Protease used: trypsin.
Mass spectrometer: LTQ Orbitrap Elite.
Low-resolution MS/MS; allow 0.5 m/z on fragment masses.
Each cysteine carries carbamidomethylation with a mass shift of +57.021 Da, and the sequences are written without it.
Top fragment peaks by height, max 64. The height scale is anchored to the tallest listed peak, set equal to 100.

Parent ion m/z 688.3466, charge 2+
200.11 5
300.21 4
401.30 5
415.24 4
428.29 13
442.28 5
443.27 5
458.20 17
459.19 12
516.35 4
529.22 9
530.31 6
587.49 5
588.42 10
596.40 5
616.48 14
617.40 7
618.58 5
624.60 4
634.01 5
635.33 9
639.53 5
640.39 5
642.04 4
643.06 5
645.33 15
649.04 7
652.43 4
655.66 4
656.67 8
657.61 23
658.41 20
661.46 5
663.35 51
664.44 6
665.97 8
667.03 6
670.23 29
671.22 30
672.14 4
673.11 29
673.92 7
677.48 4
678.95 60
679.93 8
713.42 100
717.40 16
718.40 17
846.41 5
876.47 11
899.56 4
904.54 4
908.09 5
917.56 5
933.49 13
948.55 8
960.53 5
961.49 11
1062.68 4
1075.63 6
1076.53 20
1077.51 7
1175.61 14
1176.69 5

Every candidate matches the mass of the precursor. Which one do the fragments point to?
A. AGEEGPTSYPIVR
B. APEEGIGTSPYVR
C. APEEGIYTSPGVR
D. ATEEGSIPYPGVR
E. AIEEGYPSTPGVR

E fits best. Totals of matched b and y ions: 3 for A, 1 for B, 4 for C, 4 for D and 12 for E.

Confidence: very high, 99%
What each peak is:
y7: 713.42
parent-H2O 2+: 678.95
b6: 663.35
b6-H2O: 645.33
y6: 616.48
y4: 428.29
y9: 933.49
y8: 876.47
a6: 635.33
y5: 529.22
b9: 948.55
y6 M+1: 617.40
b6 M+1: 664.44
b4: 443.27
y11 2+: 596.40
y10: 1062.68
a4: 415.24